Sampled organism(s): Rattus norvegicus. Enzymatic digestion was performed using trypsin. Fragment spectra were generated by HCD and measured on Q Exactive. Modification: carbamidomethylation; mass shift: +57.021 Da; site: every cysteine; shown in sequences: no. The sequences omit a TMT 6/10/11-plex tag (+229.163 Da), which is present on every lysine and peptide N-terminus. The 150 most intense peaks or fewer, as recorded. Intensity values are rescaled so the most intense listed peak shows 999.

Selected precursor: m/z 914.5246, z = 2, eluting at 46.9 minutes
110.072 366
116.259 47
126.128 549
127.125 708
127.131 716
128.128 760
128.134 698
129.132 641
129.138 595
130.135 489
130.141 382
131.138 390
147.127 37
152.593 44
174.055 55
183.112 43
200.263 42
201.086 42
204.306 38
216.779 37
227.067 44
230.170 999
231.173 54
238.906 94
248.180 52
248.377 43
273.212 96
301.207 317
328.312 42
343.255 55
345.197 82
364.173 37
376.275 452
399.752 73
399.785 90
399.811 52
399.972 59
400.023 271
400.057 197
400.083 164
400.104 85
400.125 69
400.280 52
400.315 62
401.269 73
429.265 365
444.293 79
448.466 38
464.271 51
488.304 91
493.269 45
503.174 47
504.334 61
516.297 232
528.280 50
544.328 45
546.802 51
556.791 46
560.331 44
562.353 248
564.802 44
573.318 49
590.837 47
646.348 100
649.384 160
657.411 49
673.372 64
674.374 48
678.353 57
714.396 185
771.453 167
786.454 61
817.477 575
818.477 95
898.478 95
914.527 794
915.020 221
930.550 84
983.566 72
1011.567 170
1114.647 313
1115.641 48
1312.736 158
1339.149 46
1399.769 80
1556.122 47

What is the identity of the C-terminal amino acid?
It is lysine (K).

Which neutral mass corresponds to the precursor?
Applying (m/z − 1.00728) × 2 yields 1827.035 Da.

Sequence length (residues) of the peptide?
Residues: 13.

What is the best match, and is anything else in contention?
AQSPTPSLPASWK
Reliability: near certain

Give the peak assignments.
126.128 is tag reporter, 127.125 is tag reporter, 127.131 is tag reporter, 128.128 is tag reporter, 128.134 is tag reporter, 129.132 is tag reporter, 129.138 is tag reporter, 130.135 is tag reporter, 130.141 is tag reporter, 131.138 is tag reporter, 230.170 is tag ion, 231.173 is tag ion isotope, 273.212 is a1, 301.207 is b1, 376.275 is y1, 401.269 is a2, 429.265 is b2, 488.304 is a3, 516.297 is b3, 562.353 is y2, 649.384 is y3, 714.396 is b5, 817.477 is y5, 818.477 is y5 isotope, 898.478 is b7, 930.550 is y6, 983.566 is a8, 1011.567 is b8, 1114.647 is y8, 1115.641 is y8 isotope, 1312.736 is y10, 1399.769 is y11

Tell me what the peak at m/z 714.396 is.
m/z 714.396 is due to b5, that is, the first 5 residues (AQSPT), charge 1+.